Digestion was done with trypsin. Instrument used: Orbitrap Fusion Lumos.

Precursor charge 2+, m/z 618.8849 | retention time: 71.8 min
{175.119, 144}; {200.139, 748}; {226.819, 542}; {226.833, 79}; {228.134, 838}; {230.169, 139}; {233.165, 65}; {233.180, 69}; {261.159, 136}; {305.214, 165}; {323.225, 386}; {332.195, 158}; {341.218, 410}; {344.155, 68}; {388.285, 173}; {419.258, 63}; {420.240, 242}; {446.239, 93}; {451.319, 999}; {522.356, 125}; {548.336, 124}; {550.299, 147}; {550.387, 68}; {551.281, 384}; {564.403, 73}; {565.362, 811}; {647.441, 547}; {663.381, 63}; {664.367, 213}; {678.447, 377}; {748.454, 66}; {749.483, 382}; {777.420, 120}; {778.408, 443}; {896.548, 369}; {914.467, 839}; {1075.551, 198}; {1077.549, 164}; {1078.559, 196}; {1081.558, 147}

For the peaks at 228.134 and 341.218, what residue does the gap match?
The peaks are 113.084 apart, matching leucine or isoleucine (L/I) with residue mass 113.084.

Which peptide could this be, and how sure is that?
NIIFAINK(+304.21)
Confidence: 99%

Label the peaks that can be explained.
m/z 451.319: y1
m/z 565.362: y2
m/z 678.447: y3
m/z 749.483: y4
m/z 896.548: y5
m/z 228.134: b2
m/z 341.218: b3
m/z 548.336: y2-NH3
m/z 200.139: a2
m/z 233.165: internal IF-CO
m/z 261.159: internal IF
m/z 332.195: internal IFA
m/z 446.239: internal FAIN
m/z 305.214: intact tag

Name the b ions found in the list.
b2 and b3.

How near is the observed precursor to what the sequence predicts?
Theoretical m/z = 618.8854, thus error = -0.8 ppm.